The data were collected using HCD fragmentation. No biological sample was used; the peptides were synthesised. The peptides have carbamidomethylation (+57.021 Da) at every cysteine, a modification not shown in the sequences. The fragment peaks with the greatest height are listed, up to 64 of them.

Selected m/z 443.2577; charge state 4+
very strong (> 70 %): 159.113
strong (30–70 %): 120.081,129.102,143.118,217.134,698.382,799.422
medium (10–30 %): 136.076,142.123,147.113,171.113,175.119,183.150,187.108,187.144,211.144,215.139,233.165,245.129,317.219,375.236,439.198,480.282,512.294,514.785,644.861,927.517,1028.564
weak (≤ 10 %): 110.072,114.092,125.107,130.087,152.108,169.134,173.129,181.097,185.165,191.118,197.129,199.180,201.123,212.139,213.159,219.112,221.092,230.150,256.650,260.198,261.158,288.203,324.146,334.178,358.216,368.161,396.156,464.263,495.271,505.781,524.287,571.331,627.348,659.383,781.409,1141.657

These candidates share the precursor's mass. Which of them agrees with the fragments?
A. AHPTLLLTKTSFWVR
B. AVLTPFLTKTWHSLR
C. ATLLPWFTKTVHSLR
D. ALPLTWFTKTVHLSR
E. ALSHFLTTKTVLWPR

The answer is B.

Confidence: 0.99
Peak annotations: 110.072 -> imm H; 120.081 -> imm F; 143.118 -> a2; 171.113 -> b2; 173.129 -> internal SL-CO; 175.119 -> y1; 185.165 -> internal VL-CO; 187.144 -> internal LT-CO; 197.129 -> internal LT-H2O; 201.123 -> internal SL; 212.139 -> internal TK-H2O; 213.159 -> internal VL; 215.139 -> internal LT; 217.134 -> internal PF-CO; 230.150 -> internal TK; 233.165 -> internal FL-CO; 245.129 -> internal PF; 256.650 -> y4++; 261.158 -> internal FL; 288.203 -> y2; 324.146 -> internal WH; 358.216 -> internal PFL; 375.236 -> y3; 464.263 -> y7++; 495.271 -> y4-NH3; 505.781 -> y8-H2O++; 512.294 -> y4; 514.785 -> y8++; 571.331 -> y9++; 644.861 -> y10++; 781.409 -> y6-H2O; 799.422 -> y6; 927.517 -> y7; 1028.564 -> y8; 1141.657 -> y9